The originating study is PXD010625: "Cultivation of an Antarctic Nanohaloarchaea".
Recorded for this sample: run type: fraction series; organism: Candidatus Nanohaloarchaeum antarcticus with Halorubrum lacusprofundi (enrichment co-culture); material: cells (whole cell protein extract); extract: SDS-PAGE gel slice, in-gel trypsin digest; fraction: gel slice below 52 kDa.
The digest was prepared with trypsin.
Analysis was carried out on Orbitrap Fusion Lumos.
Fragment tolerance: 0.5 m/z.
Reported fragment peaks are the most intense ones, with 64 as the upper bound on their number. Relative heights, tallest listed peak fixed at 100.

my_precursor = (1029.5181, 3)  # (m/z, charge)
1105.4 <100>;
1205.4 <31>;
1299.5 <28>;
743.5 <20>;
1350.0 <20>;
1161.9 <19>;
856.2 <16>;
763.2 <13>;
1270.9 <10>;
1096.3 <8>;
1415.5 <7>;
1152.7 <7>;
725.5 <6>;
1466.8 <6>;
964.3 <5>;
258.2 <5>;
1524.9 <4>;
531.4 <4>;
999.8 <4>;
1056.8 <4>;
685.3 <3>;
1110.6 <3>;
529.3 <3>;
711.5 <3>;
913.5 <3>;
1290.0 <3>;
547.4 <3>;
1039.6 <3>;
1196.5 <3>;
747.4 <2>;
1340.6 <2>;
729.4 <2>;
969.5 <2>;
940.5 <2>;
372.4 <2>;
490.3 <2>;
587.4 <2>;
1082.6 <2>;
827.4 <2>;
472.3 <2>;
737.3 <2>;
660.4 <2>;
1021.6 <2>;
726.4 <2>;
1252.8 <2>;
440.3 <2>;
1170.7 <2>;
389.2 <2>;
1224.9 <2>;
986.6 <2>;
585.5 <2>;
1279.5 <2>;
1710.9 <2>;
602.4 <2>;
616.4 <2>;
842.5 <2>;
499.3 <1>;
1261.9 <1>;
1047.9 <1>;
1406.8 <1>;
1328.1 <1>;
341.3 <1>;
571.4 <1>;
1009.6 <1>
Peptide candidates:
- SAVMTGMSLPNATDADAALVAIAGDPDRISR - secure
Modified residues: none; Molecular formula: C128H216N38O46S2; Mass error: +4.9 ppm; Matched intensity: 80%; Bonds covered: 15 of 30; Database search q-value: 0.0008; Neutral mass: 3085.532 Da; Residues whose order the peaks leave open: S1-V3, A15-D16, A17-D25, P26-D27, R28-R31
Assignments:
531.4 y4+
743.5 y6+ +PD
372.4 y6++
1524.9 y15+
763.2 y15++
1710.9 y17+ +AD
856.2 y17++
913.5 y18++ +D
964.3 y19++ +T
999.8 y20++ +A
1056.8 y21++ +N
1105.4 y22++ +P
1161.9 y23++ +L
1205.4 y24++ +S
1270.9 y25++ +M
1299.5 y26++ +G
1350.0 y27++ +T
1415.5 y28++ +M
258.2 b3+ +SAV
490.3 b5+ +MT
547.4 b6+ +G
725.5 y6-H2O+
969.5 y9-NH3+
1082.6 y10-NH3+
1340.6 y27-H2O++
472.3 b5-H2O+
529.3 b6-H2O+
747.4 b8-H2O+
726.4 y6-H2O+ isotope